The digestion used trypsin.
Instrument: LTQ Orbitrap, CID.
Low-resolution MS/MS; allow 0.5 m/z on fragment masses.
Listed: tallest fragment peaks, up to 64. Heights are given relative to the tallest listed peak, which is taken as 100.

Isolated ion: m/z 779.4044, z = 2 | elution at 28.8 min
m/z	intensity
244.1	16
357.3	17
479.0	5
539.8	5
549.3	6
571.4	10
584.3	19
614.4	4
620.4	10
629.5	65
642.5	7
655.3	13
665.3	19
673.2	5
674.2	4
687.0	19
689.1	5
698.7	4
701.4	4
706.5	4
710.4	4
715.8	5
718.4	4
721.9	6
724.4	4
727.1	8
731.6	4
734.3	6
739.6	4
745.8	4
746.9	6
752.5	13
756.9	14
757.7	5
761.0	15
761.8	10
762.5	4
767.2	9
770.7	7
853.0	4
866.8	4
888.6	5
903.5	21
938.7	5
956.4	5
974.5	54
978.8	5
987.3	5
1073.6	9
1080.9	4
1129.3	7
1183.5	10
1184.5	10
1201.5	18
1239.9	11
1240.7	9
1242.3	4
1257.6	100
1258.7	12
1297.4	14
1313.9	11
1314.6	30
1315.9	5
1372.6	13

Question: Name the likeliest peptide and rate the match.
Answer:
* NADPSVATC[Carbamidomethyl]ATLLPK (99%)

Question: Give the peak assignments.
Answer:
ion	m/z
y_2	244.1
y_3	357.3
y_5	571.4
b_6	584.3
y_12-H2O 2+	620.4
y_12 2+	629.5
y_6	642.5
b_7	655.3
y_13 2+	687.0
y_8	903.5
y_9	974.5
b_10	987.3
y_10	1073.6
b_12-H2O	1183.5
b_12-NH3	1184.5
b_12	1201.5
y_12	1257.6
y_12 iso1	1258.7
b_13	1314.6
y_13	1372.6

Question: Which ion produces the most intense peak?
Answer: The peak at m/z 1257.6 is the ion y_12, which here means the last 12 residues (PSVATCATLLPK), charge 1+.